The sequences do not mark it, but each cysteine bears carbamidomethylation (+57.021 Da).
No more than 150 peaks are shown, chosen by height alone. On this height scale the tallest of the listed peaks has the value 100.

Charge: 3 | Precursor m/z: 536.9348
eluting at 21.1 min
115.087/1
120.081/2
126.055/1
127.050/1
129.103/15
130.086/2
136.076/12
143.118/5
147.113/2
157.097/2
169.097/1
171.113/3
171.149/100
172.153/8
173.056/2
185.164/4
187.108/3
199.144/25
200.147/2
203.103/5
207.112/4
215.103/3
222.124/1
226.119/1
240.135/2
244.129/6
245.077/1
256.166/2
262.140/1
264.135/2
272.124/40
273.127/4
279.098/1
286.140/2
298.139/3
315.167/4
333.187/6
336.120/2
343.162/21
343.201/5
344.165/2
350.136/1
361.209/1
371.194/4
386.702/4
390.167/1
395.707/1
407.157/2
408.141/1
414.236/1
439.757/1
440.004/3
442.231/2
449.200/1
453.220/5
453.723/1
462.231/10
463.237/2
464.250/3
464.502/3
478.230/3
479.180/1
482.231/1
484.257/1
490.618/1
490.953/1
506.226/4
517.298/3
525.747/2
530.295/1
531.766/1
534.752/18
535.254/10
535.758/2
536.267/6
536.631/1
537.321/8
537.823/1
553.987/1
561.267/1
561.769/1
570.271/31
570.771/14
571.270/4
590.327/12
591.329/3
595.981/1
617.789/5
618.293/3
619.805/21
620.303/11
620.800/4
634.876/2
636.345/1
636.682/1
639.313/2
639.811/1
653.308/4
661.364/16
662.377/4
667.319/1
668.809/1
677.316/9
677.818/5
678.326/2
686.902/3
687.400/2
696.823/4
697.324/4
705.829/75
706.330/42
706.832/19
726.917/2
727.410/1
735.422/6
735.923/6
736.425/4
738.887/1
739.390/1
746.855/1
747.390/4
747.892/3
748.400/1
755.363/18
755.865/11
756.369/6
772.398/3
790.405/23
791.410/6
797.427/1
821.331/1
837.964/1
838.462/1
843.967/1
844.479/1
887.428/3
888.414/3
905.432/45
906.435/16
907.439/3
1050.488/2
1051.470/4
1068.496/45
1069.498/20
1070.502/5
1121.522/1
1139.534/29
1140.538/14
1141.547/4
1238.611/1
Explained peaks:
171.15 → a2
705.83 → y13++
905.43 → y8
1068.50 → y9
706.33 → y13++ isotope
272.12 → internal-VGD
570.27 → y10++
1139.53 → y10
199.14 → b2
790.41 → y7
343.16 → internal-GDVA
619.81 → y11++
1069.50 → y9 isotope
706.83 → y13++ 2nd isotope
534.75 → y9++
755.36 → y14++
661.36 → y6
906.44 → y8 isotope
129.10 → internal-VG-CO
570.77 → y10++ isotope
1140.54 → y10 isotope
136.08 → immonium Y
590.33 → y5
620.30 → y11++ isotope
755.87 → y14++ isotope
535.25 → y9++ isotope
462.23 → y4
677.32 → y12++
172.15 → a2 isotope
756.37 → y14++ 2nd isotope
791.41 → y7 isotope
333.19 → y3
143.12 → internal-VA-CO
677.82 → y12++ isotope
453.22 → y8++
343.20 → a4
1070.50 → y9 2nd isotope
696.82 → y13-H2O++
620.80 → y11++ 2nd isotope
273.13 → internal-VGD isotope
571.27 → y10++ 2nd isotope
1051.47 → y9-NH3
386.70 → y7-H2O++
1141.55 → y10 2nd isotope
697.32 → y13-H2O++ isotope
371.19 → b4
907.44 → y8 2nd isotope
591.33 → y5 isotope
171.11 → internal-VA
215.10 → internal-DV
772.40 → y7-H2O
187.11 → internal-DV-CO
887.43 → y8-H2O
888.41 → y8-NH3
173.06 → internal-GD
200.15 → b2 isotope
157.10 → internal-VG
1050.49 → y9-H2O
463.24 → y4 isotope
344.17 → internal-GDVA isotope
256.17 → b3
286.14 → internal-DVA
535.76 → y9++ 2nd isotope
525.75 → y9-H2O++
678.33 → y12++ 2nd isotope
561.27 → y10-H2O++
1121.52 → y10-H2O
350.14 → internal-AYD
395.71 → y7++
279.10 → internal-YD
668.81 → y12-NH3++
479.18 → internal-AYDE
453.72 → y8++ isotope
449.20 → internal-DVAY
245.08 → internal-DE
1238.61 → y11
746.86 → y14-NH3++
408.14 → internal-YDE
561.77 → y10-H2O++ isotope
Candidate peptides:
- VVGDVAYDEAKERAS	99%
Error: +2.1 ppm
Backbone bonds with an ion: 12 of 14
Protein: C-1-tetrahydrofolate synthase, cytoplasmic (MTHFD1, P11586)
Residues: 252-266
Species: Homo sapiens
Precursor neutral mass: 1607.783 Da

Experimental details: The sample under study is from Homo sapiens. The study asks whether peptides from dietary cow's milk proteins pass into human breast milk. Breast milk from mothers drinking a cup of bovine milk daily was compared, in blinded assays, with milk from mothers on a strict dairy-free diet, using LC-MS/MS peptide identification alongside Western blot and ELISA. Sample details: material: breast milk. How were the ions fragmented? By HCD.